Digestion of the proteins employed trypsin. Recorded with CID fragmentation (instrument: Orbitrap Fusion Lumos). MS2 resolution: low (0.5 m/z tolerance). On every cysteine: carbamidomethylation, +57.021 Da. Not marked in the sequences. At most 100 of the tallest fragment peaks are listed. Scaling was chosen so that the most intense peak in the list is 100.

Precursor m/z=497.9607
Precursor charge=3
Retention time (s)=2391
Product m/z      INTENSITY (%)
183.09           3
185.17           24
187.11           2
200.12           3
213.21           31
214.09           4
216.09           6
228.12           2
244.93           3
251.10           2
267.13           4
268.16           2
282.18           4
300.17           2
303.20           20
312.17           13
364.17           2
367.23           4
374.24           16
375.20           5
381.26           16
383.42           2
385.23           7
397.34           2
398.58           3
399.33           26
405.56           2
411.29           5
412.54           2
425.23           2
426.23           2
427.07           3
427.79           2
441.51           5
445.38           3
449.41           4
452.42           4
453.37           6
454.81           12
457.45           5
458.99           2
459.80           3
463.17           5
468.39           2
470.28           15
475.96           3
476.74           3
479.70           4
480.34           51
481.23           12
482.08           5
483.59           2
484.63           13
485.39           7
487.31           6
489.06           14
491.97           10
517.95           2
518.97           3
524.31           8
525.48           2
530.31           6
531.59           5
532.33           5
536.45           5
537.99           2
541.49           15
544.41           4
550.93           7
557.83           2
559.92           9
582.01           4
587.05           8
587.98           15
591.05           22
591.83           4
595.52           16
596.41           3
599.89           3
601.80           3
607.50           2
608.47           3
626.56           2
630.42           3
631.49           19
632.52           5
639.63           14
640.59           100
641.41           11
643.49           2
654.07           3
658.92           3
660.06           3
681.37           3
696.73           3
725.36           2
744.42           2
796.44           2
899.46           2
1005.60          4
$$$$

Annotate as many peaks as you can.
185.17: a(2)
213.21: b(2)
228.12: y(2)-H2O
303.20: y(3)
312.17: b(3)
374.24: y(4)
375.20: y(4) M+1
411.29: b(4)
470.28: y(5)-NH3
484.63: y(10)++
487.31: y(5)
491.97: precursor-H2O+++
524.31: b(5)
525.48: b(5) M+1
541.49: y(11)++
559.92: b(11)++
591.05: y(12)++
595.52: b(12)++
631.49: y(13)-H2O++
640.59: y(13)++
1005.60: b(10)

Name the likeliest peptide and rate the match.
VLVVLGHGETLAGAR
Certainty: 99%

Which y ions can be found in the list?
y3, y4, y5, y10, y11, y12 and y13.

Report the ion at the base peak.
The ion observed at m/z 640.59 is y(13)++. It represents the last 13 residues (VVLGHGETLAGAR), charge 2+.